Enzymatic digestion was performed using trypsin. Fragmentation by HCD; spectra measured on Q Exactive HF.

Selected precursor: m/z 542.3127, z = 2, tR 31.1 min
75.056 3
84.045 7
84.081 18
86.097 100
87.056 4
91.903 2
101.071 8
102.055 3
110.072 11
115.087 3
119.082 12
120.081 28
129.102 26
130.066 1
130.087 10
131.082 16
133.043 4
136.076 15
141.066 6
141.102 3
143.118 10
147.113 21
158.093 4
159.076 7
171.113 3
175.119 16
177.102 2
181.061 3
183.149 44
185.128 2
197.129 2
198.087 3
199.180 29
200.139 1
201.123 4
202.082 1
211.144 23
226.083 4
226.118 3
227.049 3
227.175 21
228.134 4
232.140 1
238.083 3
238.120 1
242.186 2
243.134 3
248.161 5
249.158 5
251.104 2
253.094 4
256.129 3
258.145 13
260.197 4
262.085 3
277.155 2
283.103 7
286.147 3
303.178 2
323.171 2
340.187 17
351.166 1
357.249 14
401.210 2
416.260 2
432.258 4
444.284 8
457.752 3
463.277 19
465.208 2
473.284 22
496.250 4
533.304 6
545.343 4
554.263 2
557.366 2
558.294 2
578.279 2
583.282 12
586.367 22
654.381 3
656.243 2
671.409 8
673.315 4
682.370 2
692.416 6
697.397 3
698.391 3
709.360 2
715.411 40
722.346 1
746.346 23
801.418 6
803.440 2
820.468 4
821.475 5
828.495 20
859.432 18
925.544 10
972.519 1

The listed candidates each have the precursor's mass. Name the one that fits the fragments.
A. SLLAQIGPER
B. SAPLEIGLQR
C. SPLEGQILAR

B
Matched b and y fragment ions: 3 for A, 11 for B and 1 for C.

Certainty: 0.99
Assigned peaks: 84.045: imm(E-H2O), 86.097: imm(L/I), 101.071: imm(Q), 102.055: imm(E), 131.082: a2+, 141.066: b2-H2O+, 158.093: y1-NH3+, 159.076: b2+, 175.119: y1+, 228.134: a3+, 238.120: b3-H2O+, 256.129: b3+, 303.178: y2+, 340.187: internal PLE, 416.260: y3+, 463.277: y8++, 473.284: y4+, 533.304: prec-H2O++, 586.367: y5+, 697.397: y6-H2O+, 715.411: y6+, 828.495: y7+, 925.544: y8+